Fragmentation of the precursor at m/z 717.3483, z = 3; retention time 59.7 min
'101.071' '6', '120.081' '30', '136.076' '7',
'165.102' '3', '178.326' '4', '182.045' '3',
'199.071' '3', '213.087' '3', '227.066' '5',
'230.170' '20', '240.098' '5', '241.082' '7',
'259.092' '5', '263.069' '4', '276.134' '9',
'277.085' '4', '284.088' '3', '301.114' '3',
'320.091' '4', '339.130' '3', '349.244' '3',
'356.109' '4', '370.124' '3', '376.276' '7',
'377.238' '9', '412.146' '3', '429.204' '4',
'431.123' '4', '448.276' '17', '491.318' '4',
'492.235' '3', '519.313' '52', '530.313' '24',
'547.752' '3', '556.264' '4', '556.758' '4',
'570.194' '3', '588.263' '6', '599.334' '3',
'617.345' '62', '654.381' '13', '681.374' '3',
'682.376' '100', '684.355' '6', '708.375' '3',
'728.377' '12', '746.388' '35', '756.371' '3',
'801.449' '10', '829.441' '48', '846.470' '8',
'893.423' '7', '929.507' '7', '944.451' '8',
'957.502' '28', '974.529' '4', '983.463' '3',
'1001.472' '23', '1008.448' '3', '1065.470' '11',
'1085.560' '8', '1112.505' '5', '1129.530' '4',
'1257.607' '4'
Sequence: (tmt)-FAAYFQQGDM(ox)ESN(-nh3)GK(tmt) [75%]
Precursor neutral mass: 2149.023 Da
Matched peaks: 376.276: y1 | 530.313: y3 | 617.345: y4 | 746.388: y5 | 893.423: y6 | 1008.448: y7 | 1065.470: y8 | 377.238: b1 | 448.276: b2 | 519.313: b3 | 682.376: b4 | 829.441: b5 | 957.502: b6 | 1085.560: b7 | 1257.607: b9 | 599.334: y4-H2O | 728.377: y5-H2O | 944.451: y7-CH4SO | 1001.472: y8-CH4SO | 1129.530: y9-CH4SO | 588.263: y9-H2O(2+) | 349.244: a1 | 491.318: a3 | 654.381: a4 | 801.449: a5 | 929.507: a6 | 263.069: DM(ox) internal | 276.134: FQ internal | 277.085: M(ox)E internal | 301.114: QGD internal | 320.091: GDM(ox) internal | 101.071: Q immonium | 120.081: F immonium | 136.076: Y immonium | 230.170: intact tag

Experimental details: Species: Mus musculus. Experimental condition: strain: C57BL/6J; material: quadriceps muscle; extract: TiO2 phosphopeptide enrichment (acetyl-lysine flow-through); sex: male; mixed groups: young, aged, aged + Corylin, pooled reference. Enzyme: trypsin. Instrument of acquisition: Orbitrap Fusion Lumos.